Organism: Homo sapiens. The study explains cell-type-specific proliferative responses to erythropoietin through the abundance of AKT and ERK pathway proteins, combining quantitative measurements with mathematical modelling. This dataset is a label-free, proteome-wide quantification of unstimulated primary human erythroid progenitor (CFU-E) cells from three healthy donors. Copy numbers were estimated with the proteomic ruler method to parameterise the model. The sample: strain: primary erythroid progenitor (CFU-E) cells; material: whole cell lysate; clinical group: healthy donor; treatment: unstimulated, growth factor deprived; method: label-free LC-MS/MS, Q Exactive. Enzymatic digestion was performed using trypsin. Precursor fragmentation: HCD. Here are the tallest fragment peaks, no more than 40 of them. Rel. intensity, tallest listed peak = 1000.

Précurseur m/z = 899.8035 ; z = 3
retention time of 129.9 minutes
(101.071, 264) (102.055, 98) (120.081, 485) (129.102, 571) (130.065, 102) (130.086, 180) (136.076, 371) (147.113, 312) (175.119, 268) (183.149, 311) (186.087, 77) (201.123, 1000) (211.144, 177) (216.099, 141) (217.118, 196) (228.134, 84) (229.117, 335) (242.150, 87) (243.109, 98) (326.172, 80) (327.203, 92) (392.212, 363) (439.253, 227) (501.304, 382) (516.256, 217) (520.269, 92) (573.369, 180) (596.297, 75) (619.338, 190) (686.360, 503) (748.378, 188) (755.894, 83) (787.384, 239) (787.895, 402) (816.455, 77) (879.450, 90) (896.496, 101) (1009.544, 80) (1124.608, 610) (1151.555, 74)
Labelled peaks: {"147.113": "y1 +K", "573.369": "y5", "816.455": "y7 +QD", "516.256": "b4", "686.360": "b6 +GI", "392.212": "b7++ +P", "896.496": "b8 +L", "1124.608": "b10 +LD", "129.102": "y1-H2O", "130.086": "y1-NH3", "326.172": "LDP internal", "439.253": "PLLD internal", "101.071": "immonium Q", "120.081": "immonium F"}
Assignment: RFPDGIPLLDPIDDM[+15.9949]GIQDQGLKK, probability 0.90
Error: +1.6 ppm
Intensity explained: 44%
Precursor neutral mass: 2696.389 Da